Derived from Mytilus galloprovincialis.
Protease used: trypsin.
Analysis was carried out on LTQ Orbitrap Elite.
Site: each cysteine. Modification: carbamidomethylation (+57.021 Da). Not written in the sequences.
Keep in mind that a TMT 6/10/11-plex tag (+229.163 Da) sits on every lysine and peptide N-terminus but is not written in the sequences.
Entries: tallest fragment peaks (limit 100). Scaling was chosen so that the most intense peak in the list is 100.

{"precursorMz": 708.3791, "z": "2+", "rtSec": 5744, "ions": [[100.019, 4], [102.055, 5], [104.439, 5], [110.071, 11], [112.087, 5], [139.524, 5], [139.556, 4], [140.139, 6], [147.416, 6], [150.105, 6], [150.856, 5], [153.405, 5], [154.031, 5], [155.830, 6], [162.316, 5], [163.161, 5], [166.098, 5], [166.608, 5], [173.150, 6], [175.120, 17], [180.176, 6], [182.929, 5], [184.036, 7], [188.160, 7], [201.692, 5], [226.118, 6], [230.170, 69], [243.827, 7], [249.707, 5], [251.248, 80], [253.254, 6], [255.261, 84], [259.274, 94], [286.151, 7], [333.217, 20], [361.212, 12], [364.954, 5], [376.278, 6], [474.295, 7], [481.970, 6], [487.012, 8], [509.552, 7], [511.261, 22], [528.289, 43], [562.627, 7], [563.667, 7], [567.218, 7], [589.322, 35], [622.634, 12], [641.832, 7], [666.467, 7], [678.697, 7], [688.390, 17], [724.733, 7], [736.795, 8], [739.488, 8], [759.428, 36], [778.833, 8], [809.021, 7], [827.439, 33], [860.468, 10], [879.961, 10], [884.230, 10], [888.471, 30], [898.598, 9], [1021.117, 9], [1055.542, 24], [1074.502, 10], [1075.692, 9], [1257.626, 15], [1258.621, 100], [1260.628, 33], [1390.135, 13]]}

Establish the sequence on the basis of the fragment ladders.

Given a precursor m/z of 708.3791 and a charge of 2+, the neutral mass equals 1414.744 Da.

y series, read from the C-terminus, starting from water plus a proton (19.018):
y1 175.120: +156.102 = R
y ion 528.289: +353.169 = a gap, not read here
y ion 827.439: +299.150 = a gap that fits L/I + W (order open)
y ion 1055.542: +228.103 = a gap that fits D + L/I, or E + V, or M + P, or N + N (order open)
What is left from the last y ion to MH+: 360.21 = M with the terminal +229.16

The b series is read from the N-terminus and starts from a proton (1.007):
b1 361.212: +360.205 = M with the terminal +229.16
b2 474.295: +113.083 = L/I
b3 589.322: +115.027 = D
b4 688.390: +99.068 = V
b5 759.428: +71.038 = A
b6 888.471: +129.043 = E

Result: MLDVAE<gap 353.169>R, incomplete where a mass is shown. Any L could be I.

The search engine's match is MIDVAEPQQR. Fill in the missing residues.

353.169 Da is PQQ, whose residues add up to 353.170.
Calculated mass 1414.744 Da; observed 1414.744 Da.

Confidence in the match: very strong, 99%
Interpreted peaks:
| m/z | ion |
|---|---|
| 102.06 | immonium E |
| 112.09 | immonium R-NH3 |
| 175.12 | y1 |
| 230.17 | tag ion |
| 286.15 | y2-NH3 |
| 333.22 | a1 |
| 361.21 | b1 |
| 474.30 | b2 |
| 511.26 | y4-NH3 |
| 528.29 | y4 |
| 589.32 | b3 |
| 688.39 | b4 |
| 759.43 | b5 |
| 827.44 | y7 |
| 888.47 | b6 |
| 1055.54 | y9 |